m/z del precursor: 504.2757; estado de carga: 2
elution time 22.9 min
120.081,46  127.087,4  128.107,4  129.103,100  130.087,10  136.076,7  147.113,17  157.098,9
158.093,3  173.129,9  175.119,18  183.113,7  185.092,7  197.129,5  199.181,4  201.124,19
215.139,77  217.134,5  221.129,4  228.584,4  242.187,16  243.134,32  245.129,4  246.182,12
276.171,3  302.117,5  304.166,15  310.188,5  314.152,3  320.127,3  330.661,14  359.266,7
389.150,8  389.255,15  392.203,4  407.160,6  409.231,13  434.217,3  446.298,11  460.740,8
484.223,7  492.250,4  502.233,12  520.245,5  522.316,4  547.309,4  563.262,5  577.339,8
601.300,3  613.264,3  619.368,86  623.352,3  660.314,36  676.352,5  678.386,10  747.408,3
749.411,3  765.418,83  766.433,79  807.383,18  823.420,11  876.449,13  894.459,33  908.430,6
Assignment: LESTMSLVK
Certainty: 99%
Modifications: none; Mass error: -0.0 ppm; Explained intensity: 43%; Bond coverage: 8 of 8; Protein match: Inositol 1,4,5-trisphosphate-gated calcium channel ITPR2 (ITPR2, Q14571); Residues: 2653-2661; Measured neutral mass: 1006.537 Da; Order taken from the database: none
Explained peaks: y1-18 = 129.103, y1-17 = 130.087, y1 = 147.113, a2 = 215.139, b2 = 243.134, y2 = 246.182, internal STM-18 = 302.117, internal STM = 320.127, y3 = 359.266, internal STMS = 407.160, y4 = 446.298, y5 = 577.339, y6 = 678.386, y7-18 = 747.408, y7 = 765.418, y8-18 = 876.449, y8 = 894.459

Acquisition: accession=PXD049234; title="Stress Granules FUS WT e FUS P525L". Derived from Homo sapiens. Conditions of this sample: material: stress granule immunoprecipitate; genotype: FUS wild type; treatment: anti-GFP pull-down (GFP-G3BP1); stress: sodium arsenite 0.5 mM. Protease for the digest: trypsin. Fragmentation by HCD; spectra measured on Orbitrap Exploris 480.